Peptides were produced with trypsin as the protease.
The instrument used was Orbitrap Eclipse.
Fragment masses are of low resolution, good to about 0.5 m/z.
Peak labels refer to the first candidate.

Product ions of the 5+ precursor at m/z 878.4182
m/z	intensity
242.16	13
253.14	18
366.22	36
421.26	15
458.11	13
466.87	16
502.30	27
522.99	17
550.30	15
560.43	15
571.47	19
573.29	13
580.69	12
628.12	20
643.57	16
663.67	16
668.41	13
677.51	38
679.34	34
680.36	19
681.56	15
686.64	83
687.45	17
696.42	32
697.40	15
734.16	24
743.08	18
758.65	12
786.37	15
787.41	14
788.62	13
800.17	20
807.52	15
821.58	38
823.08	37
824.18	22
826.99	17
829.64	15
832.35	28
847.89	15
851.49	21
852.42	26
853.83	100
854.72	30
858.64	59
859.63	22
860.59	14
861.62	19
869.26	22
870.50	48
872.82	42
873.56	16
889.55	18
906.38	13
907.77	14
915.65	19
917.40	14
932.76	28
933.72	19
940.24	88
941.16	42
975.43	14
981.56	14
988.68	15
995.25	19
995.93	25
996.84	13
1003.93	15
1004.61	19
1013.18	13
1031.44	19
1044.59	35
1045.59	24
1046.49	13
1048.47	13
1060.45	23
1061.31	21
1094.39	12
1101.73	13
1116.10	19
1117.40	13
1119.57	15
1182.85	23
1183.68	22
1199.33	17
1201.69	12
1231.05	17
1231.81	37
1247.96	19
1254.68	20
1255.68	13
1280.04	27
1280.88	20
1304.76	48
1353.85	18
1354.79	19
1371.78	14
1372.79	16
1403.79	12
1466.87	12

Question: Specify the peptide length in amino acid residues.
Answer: It has 38 residues.

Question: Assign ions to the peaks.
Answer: 502.30 y(4) | 696.42 y(6) +GH | 1371.78 y(12) | 686.64 y(12)++ | 743.08 y(13)++ +L | 823.08 y(14)++ +C(+57.02) | 858.64 y(15)++ +A | 940.24 y(16)++ +Y | 853.83 y(22)+++ | 872.82 y(23)+++ +G | 253.14 b(2) +DH | 366.22 b(3) +L | 560.43 b(5) +PP | 786.37 b(7) +PE | 1044.59 b(9) +EE | 522.99 b(9)++ | 571.47 b(10)++ +P | 1254.68 b(11) +L | 677.51 b(12)++ +V | 807.52 b(14)++ +LM(+15.99) | 1013.18 b(18)++ | 1372.79 b(24)++ | 679.34 y(6)-NH3 | 1182.85 y(20)++ or b(21)-H2O++ | 1466.87 b(13) or y(13)-H2O | 680.36 y(6)-NH3 iso1 | 697.40 y(6) iso1 | 1045.59 b(9) iso1

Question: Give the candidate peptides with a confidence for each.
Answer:
1) DHLPPPEEEPLVLM(+15.99)C(+57.02)GPPPM(+15.99)IQYAC(+57.02)LPNLDHVGHPTER	99%

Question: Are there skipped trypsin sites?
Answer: No missed sites.

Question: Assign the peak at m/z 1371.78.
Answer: The peak at m/z 1371.78 is assigned to y(12), which represents the last 12 residues (PNLDHVGHPTER), charge 1+.

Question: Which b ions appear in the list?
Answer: b2, b3, b5, b7, b9, b10, b11, b12, b14, b18 and b24.

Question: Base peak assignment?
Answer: m/z 853.83, ion y(22)+++, the last 22 residues (PPPMIQYACLPNLDHVGHPTER), charge 3+.